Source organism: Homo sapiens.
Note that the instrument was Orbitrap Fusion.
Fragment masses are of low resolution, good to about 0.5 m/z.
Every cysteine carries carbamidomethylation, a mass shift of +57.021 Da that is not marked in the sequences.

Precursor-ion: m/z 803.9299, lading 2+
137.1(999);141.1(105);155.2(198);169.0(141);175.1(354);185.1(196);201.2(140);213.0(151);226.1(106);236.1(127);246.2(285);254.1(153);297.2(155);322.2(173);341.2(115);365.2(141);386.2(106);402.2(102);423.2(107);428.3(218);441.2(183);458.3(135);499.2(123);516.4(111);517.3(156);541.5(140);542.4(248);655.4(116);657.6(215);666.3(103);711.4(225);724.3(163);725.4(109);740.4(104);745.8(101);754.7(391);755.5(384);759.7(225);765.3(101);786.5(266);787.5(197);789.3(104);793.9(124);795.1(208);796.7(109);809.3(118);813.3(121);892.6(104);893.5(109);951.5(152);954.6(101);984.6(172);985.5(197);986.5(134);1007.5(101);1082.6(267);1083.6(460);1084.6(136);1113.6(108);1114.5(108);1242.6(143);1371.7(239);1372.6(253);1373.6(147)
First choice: VK(+8)EEESLENISSVK(+8)
Conf.: 99%
Could also be: none close
Modified residues: a heavy SILAC label on K2 and a heavy SILAC label on K14 | Chemical formula: C55[13C]12H115N13[15N]4O27 | Precursor error: +1.3 ppm | Intensity explained: 32% | Bonds covered: 11 of 13 | Order taken from the database: S6-E8
Identified fragments:
155.2,y1+
254.1,y2+
341.2,y3+
428.3,y4+
541.5,y5+
655.4,y6+
984.6,y9+
1113.6,y10+
1242.6,y11+
1371.7,y12+
754.7,y13++
236.1,b2+
365.2,b3+
137.1,y1-H2O+
795.1,prec-H2O++
1372.6,y12+ iso1